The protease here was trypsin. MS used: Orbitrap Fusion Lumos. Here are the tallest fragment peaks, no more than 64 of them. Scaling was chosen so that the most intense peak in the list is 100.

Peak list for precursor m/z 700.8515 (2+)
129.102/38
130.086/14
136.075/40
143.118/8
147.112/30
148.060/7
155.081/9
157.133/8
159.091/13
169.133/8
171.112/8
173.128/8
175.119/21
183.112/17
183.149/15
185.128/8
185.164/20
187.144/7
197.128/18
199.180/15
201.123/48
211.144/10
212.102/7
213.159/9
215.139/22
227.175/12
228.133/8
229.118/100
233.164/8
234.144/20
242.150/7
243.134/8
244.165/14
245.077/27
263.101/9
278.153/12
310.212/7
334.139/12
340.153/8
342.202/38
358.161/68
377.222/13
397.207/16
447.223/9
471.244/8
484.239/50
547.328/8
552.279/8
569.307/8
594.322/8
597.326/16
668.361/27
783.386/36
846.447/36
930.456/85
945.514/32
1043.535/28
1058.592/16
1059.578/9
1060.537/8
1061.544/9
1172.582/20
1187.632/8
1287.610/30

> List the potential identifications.
* IDEIFDAISYSK: 99%

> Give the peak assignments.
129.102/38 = y1-H2O
130.086/14 = y1-NH3
136.075/40 = imm Y
143.118/8 = unassigned
147.112/30 = y1
148.060/7 = unassigned
155.081/9 = unassigned
157.133/8 = int(AI-CO)
159.091/13 = unassigned
169.133/8 = unassigned
171.112/8 = unassigned
173.128/8 = unassigned
175.119/21 = unassigned
183.112/17 = unassigned
183.149/15 = unassigned
185.128/8 = int(AI)
185.164/20 = unassigned
187.144/7 = unassigned
197.128/18 = unassigned
199.180/15 = unassigned
201.123/48 = a2
211.144/10 = unassigned
212.102/7 = unassigned
213.159/9 = unassigned
215.139/22 = int(EI-CO)
227.175/12 = unassigned
228.133/8 = unassigned
229.118/100 = b2
233.164/8 = unassigned
234.144/20 = y2
242.150/7 = unassigned
243.134/8 = int(EI)
244.165/14 = unassigned
245.077/27 = int(DE)
263.101/9 = int(FD)
278.153/12 = unassigned
310.212/7 = unassigned
334.139/12 = int(FDA)
340.153/8 = b3-H2O
342.202/38 = unassigned
358.161/68 = b3
377.222/13 = unassigned
397.207/16 = y3
447.223/9 = int(IFDA)
471.244/8 = b4
484.239/50 = y4
547.328/8 = unassigned
552.279/8 = unassigned
569.307/8 = unassigned
594.322/8 = unassigned
597.326/16 = y5
668.361/27 = y6
783.386/36 = y7
846.447/36 = unassigned
930.456/85 = y8
945.514/32 = unassigned
1043.535/28 = y9
1058.592/16 = unassigned
1059.578/9 = unassigned
1060.537/8 = unassigned
1061.544/9 = unassigned
1172.582/20 = y10
1187.632/8 = unassigned
1287.610/30 = y11

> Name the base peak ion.
The signal at m/z 229.118 is annotated b2: the first 2 residues (ID), charge 1+.

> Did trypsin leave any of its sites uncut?
The peptide contains none.

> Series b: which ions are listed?
b2, b3 and b4.

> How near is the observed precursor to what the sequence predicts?
Error in ppm: +1.0 (calculated m/z 700.8508).